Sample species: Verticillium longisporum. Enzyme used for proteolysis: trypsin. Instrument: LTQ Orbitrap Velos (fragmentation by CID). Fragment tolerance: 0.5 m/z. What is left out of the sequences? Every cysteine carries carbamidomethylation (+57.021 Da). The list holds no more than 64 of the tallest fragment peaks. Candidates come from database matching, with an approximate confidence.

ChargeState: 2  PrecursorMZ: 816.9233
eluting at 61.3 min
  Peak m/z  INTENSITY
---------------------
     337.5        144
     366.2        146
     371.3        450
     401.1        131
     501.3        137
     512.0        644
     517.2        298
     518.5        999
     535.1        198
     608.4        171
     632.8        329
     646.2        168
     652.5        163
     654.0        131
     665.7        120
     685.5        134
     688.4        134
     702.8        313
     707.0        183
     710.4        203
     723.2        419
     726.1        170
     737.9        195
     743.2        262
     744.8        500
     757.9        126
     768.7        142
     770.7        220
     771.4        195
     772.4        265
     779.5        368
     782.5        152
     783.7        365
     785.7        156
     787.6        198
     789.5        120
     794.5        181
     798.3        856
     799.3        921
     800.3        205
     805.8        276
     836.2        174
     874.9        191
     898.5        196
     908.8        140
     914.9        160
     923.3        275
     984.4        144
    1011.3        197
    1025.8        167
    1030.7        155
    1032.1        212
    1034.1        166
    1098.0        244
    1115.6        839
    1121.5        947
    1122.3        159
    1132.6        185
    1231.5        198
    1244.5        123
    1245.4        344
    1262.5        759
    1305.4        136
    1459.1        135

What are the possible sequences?
DPDAITIQNFFPVR
ID confidence: 0.99

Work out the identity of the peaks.
371.3 [y3] | 501.3 [y4-NH3] | 512.0 [b5] | 518.5 [y4] | 779.5 [y6] | 1115.6 [b10] | 1121.5 [y9] | 1244.5 [b11-H2O] | 1262.5 [b11]

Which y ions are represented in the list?
y3, y4, y6 and y9.